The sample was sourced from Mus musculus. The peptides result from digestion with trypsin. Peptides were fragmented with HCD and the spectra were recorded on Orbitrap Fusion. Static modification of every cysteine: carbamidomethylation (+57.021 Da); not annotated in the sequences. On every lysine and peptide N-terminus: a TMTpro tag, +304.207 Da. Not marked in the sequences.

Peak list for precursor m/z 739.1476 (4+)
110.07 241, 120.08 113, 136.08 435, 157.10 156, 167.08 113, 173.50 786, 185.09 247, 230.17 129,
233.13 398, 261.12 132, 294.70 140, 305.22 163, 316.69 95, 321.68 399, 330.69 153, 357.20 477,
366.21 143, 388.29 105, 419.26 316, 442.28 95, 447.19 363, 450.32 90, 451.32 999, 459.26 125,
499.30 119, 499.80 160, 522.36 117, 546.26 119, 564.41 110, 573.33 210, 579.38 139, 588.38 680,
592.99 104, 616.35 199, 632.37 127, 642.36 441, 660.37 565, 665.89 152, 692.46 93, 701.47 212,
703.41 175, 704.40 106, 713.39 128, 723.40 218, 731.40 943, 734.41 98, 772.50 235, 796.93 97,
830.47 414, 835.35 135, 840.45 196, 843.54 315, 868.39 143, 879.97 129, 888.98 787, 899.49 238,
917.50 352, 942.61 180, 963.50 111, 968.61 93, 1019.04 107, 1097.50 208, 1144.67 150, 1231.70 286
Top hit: GGPGSAVSPYPSFN(+0.98)VSSDVAALHK
ID confidence: 98%
Theoretical neutral mass: 2952.5478 Da; Intensity explained: 73%; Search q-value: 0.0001; Protein's organism: Mus musculus; Residues the ladder does not order: G1-G2, P3-G4, P9-Y10, S17-D18
Matched peaks:
* 451.32 = y1
* 731.40 = b6
* 888.98 = y14^2
* 588.38 = y2
* 660.37 = b5
* 642.36 = b5-H2O
* 136.08 = immonium Y
* 830.47 = b7
* 233.13 = internal PY-CO
* 447.19 = internal PSFN(+0.98)
* 917.50 = b8
* 419.26 = b2
* 843.54 = y5
* 1231.70 = y9
* 185.09 = internal SP
* 110.07 = immonium H
* 899.49 = b8-H2O
* 772.50 = y4
* 723.40 = y11^2
* 701.47 = y3
* 573.33 = b4
* 616.35 = y9^2
* 840.45 = y13^2
* 942.61 = y6
* 703.41 = a6
* 305.22 = intact tag
* 157.10 = internal SP-CO
* 665.89 = y10^2
* 1144.67 = y8
* 294.70 = y2^2
* 261.12 = internal PY
* 879.97 = y14-H2O^2
* 713.39 = b6-H2O
* 632.37 = a5
* 546.26 = internal PSFN(+0.98)V
* 120.08 = immonium F
* 167.08 = internal SP-H2O
* 1019.04 = y16^2
* 592.99 = y14^3
* 796.93 = y12^2